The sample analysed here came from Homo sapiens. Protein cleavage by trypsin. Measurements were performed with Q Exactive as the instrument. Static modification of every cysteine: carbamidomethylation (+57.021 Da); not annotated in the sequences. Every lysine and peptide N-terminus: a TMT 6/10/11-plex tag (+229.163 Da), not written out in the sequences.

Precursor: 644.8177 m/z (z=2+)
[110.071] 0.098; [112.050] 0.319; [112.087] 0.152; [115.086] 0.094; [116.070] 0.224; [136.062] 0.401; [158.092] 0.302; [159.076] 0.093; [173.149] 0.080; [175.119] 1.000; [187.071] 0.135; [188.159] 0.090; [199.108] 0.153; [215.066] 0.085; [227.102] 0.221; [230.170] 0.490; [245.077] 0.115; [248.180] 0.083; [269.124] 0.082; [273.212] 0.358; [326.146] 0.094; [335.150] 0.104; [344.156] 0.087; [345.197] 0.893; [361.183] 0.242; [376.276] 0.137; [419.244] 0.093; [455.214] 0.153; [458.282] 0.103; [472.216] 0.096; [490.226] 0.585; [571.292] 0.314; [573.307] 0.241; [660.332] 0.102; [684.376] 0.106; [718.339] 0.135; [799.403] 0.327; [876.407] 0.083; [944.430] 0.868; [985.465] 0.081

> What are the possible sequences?
DPELDEGER 99%

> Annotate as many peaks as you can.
[(175.119, "y1"), (361.183, "y3"), (490.226, "y4"), (718.339, "y6"), (944.430, "y8"), (345.197, "b1"), (571.292, "b3"), (684.376, "b4"), (799.403, "b5"), (985.465, "b7"), (158.092, "y1-NH3"), (344.156, "y3-NH3"), (472.216, "y4-H2O"), (159.076, "int EG-CO"), (187.071, "int EG"), (199.108, "int PE-CO"), (227.102, "int PE"), (245.077, "int DE"), (455.214, "int PELD"), (112.087, "R-NH3 immonium"), (230.170, "tag ion")]

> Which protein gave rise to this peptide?
Protein KRI1 homolog (KRI1, Q8N9T8), residues 230 to 238.